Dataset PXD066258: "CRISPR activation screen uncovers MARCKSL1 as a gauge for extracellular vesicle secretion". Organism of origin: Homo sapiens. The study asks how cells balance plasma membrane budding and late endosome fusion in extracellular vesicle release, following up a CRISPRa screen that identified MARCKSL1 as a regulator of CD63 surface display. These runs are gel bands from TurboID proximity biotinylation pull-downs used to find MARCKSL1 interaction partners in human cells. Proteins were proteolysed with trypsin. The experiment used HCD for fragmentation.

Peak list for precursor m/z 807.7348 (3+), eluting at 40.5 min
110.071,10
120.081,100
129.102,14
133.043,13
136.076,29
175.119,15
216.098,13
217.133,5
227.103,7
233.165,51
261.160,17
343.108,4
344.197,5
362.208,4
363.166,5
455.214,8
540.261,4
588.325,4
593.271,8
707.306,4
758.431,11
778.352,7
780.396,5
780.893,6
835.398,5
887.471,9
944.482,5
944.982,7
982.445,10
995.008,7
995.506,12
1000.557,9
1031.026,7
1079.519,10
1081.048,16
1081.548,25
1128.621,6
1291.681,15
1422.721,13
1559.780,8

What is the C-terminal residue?
Arginine, symbol R.

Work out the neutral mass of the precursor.
Taking the proton mass 1.00728 off the m/z and then multiplying by 3 gives 2420.183 Da.

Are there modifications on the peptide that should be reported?
No, none.

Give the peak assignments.
120.08 = immonium F, 233.17 = a2, 136.08 = immonium Y, 1081.55 = y19++ iso1, 261.16 = b2, 1081.05 = y19++, 175.12 = y1, 1291.68 = y10, 216.10 = int TGG, 1422.72 = y11, 995.51 = y17++ iso1, 758.43 = y6, 110.07 = immonium H, 887.47 = y7, 1000.56 = y8, 1559.78 = y12, 944.98 = y16++ iso1, 995.01 = y17++, 780.89 = y12++ iso1, 1128.62 = y9, 780.40 = y12++, 944.48 = y16++, 344.20 = b3-H2O, 362.21 = b3, 588.33 = y4

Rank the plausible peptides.
FITATGGTLHMYQLEGLNWLR (0.90)

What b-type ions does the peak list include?
b2 and b3.

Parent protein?
Chromodomain-helicase-DNA-binding protein 3 (CHD3, Q12873), residues 728 to 748.